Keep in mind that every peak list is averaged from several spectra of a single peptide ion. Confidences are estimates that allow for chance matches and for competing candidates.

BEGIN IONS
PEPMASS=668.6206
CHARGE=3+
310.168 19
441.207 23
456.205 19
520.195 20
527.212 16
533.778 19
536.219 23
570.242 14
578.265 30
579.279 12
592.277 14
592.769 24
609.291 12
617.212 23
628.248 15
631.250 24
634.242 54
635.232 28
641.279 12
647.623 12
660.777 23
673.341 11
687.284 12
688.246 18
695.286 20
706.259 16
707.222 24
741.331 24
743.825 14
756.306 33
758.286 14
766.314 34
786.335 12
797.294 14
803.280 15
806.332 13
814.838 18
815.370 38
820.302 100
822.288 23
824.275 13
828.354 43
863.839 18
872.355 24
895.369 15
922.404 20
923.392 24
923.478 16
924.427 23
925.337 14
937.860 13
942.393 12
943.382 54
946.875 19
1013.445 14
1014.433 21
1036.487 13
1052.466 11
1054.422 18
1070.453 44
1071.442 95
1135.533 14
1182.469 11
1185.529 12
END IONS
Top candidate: IM[+15.9949]DGSNADIGAN[+0.9840]SYHMYK - likely; else IM[+15.9949]DGSN[+0.9840]ADIGANSYHMYK - long shot
The fragments leave the site open.
Protein match: 4-hydroxy-7-methoxy-3-oxo-3,4-dihydro-2H-1,4-benzoxazin-2-yl glucoside beta-D-glucosidase 2, chloroplastic (GLU2, Q41761); Taxon: Zea mays
Matched peaks, assuming the first: 310.168 y2 | 441.207 y3 | 578.265 y4 | 741.331 y5 | 828.354 y6 | 943.382 y7 | 1014.433 y8 | 1071.442 y9 | 536.219 y9++ | 592.769 y10++ | 786.335 y14++ | 814.838 y15++ | 872.355 y16++ | 520.195 b5 | 634.242 b6 | 820.302 b8 | 1054.422 y9-NH3 | 527.212 y9-H2O++ | 641.279 y11-H2O++ | 806.332 y15-NH3++ | 863.839 y16-NH3++ | 456.205 b5-CH4SO | 570.242 b6-CH4SO | 617.212 b6-NH3 | 687.284 b7-H2O | 688.246 b7-NH3 | 756.306 b8-CH4SO | 803.280 b8-NH3 | 579.279 y4 isotope

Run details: The sample originates from Zea mays. Fragmentation = CID.